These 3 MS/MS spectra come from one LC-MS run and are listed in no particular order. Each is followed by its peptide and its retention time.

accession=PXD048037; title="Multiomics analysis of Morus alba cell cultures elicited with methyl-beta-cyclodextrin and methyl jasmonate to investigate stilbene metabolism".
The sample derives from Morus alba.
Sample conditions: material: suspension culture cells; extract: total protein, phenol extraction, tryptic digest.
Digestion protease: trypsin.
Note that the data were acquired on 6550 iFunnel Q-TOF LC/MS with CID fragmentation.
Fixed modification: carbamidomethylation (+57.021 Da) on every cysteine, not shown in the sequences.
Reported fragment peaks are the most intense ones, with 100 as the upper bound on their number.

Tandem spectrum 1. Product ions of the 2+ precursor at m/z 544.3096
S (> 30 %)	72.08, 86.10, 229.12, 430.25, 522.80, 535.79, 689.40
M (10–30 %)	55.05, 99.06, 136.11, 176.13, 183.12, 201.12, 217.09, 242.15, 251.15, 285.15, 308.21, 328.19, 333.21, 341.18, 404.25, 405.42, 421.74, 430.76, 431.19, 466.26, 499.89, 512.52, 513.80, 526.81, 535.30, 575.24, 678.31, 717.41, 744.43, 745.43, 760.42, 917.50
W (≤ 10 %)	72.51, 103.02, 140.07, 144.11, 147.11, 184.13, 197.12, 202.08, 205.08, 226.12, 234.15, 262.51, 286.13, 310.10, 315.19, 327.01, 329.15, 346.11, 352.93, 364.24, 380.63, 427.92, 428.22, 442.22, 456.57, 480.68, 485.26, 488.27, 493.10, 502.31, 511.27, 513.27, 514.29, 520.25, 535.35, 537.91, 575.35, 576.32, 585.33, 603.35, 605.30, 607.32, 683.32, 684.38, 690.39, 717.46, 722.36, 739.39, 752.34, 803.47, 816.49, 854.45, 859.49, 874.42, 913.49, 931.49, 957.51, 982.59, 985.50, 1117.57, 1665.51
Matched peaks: y1 147.11, y2 234.15, y3 333.21, y4 404.25, y5 575.35, y6 689.40, y7 760.42, y8 859.49, y8++ 430.25, b2 229.12, b3 328.19, b5 513.27, b6 684.38, y8-NH3++ 421.74, y9-NH3 957.51, a2 201.12, precursor-H2O++ 535.30, precursor-NH3++ 535.79, int VAN 285.15, int ANK(carb)A 428.22, imm V 72.08, imm L/I 86.10
Peptide call: LDVANK(carb)AVSK
Confidence in the match: 90%
Next best: nothing close
tR = 28.2 min

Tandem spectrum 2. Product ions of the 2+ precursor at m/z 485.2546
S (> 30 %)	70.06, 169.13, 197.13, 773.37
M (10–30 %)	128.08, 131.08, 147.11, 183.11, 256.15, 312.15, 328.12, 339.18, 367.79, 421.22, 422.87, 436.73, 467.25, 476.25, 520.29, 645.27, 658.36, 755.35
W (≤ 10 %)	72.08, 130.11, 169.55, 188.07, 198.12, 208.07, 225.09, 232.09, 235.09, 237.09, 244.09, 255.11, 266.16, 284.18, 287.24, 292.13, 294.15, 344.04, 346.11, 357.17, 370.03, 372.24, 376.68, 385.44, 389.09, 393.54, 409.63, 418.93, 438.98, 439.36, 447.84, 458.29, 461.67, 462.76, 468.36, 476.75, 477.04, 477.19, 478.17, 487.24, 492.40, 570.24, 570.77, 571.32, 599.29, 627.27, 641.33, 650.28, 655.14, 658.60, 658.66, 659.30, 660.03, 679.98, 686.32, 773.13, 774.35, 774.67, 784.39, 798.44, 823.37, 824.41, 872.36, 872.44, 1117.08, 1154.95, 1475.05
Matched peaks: y5 571.32, y6 658.36, y7 773.37, y8 872.44, y8++ 436.73, b2 197.13, b3 312.15, b6 599.29, y6-NH3 641.33, b3-H2O 294.15, a2 169.13, precursor-H2O++ 476.25, precursor-NH3++ 476.75, imm P 70.06
Peptide call: PVDSSLSHK
Confidence in the match: 95%
Next best: nothing close
tR = 7.4 min

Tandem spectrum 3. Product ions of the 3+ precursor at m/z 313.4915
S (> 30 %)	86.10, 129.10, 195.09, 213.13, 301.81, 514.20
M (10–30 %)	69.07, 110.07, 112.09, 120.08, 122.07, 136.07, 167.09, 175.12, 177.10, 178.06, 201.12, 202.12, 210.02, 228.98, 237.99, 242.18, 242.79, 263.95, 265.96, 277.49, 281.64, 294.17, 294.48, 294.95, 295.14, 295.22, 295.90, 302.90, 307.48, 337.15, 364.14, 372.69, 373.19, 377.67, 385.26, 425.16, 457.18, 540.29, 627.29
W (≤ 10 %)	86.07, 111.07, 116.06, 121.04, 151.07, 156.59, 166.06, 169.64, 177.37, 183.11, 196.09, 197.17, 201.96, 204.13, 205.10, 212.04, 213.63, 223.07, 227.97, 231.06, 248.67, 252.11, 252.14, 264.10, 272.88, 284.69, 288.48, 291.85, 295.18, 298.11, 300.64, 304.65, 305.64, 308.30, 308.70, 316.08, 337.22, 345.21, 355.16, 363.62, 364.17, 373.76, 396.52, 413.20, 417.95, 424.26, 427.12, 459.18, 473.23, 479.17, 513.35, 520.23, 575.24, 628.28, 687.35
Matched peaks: y1 175.12, y2++ 156.59, y3++ 213.13, y4 540.29, y5 687.35, y6++ 372.69, b2 195.09, b3 252.11, b5 514.20, b6 627.29, y2-H2O 294.17, y6-NH3++ 364.17, a2 167.09, precursor-H2O+++ 307.48, int HGFD 457.18, imm L/I 86.10, imm H 110.07, imm R-NH3 112.09, imm F 120.08
Peptide call: GHGFDLHR
Confidence in the match: 98%
Next best: nothing close
tR = 21.1 min